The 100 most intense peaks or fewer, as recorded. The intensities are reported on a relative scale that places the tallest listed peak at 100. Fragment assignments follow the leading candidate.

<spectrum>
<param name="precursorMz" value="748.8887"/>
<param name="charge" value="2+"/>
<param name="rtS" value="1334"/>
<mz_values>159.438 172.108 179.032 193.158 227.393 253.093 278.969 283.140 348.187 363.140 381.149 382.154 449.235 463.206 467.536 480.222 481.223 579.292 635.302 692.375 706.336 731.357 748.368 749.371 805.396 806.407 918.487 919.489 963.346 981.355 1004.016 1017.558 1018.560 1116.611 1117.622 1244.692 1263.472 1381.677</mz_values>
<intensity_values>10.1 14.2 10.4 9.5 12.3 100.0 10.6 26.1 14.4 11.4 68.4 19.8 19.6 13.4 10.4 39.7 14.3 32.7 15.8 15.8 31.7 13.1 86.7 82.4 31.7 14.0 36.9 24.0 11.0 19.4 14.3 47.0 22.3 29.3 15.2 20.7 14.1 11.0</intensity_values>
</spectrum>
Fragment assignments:
* 253.093 = b2
* 348.187 = y4
* 363.140 = b3-H2O
* 381.149 = b3
* 382.154 = b3 13C
* 449.235 = y5
* 480.222 = b4
* 481.223 = b4 13C
* 579.292 = b5
* 635.302 = y7
* 692.375 = b6
* 706.336 = y8
* 805.396 = y9
* 806.407 = y9 13C
* 918.487 = y10
* 919.489 = y10 13C
* 1017.558 = y11
* 1018.560 = y11 13C
* 1116.611 = y12
* 1117.622 = y12 13C
* 1244.692 = y13
Peptide call: DHQVVIVAGETGSGK - 99%
PTMs: none
Molecular formula: C63H105N19O23
Theoretical neutral mass: 1495.7631 Da
Precursor mass error: -0.1 ppm
Backbone bonds with an ion: 9 of 14
From protein: ATP-dependent RNA helicase HrpA (hrpA, P43329)
Position in protein: 92-106
Stretches of unproven order: D1-H2, G9-E10, G12-K15

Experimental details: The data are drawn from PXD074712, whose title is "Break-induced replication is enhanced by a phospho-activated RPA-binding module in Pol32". The study's record names Escherichia coli and Saccharomyces cerevisiae. Peptides were generated by digestion with trypsin. The instrument was Orbitrap Exploris 480, and the fragmentation method was HCD.